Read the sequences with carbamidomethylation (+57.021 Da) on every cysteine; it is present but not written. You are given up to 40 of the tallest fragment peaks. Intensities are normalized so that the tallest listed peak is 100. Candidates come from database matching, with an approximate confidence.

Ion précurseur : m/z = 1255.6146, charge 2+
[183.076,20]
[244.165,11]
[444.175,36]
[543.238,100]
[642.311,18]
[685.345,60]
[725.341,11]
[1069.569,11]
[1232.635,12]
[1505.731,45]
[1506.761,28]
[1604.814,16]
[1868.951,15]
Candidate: [Acetyl]-ASENVVTYVSWYQQKPEQSPK
How sure: 40%
Other possibilities: other, probability 60%
Measured neutral mass: 2509.215 Da
What each peak is: b2-H2O = 183.076, y2 = 244.165, b4 = 444.175, b5 = 543.238, b6 = 642.311, y6 = 685.345, b7-H2O = 725.341, y9 = 1069.569, y10 = 1232.635, y12 = 1505.731, y13 = 1604.814, y15 = 1868.951

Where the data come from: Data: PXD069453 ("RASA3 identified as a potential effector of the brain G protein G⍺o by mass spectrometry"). Sample: Mus musculus. Conditions of this sample: material: whole brain lysate immunoprecipitate; treatment: control IgG IP; extract: gel plug in-gel tryptic digest. The digesting enzyme was trypsin. Instrument for these spectra: Q Exactive Plus.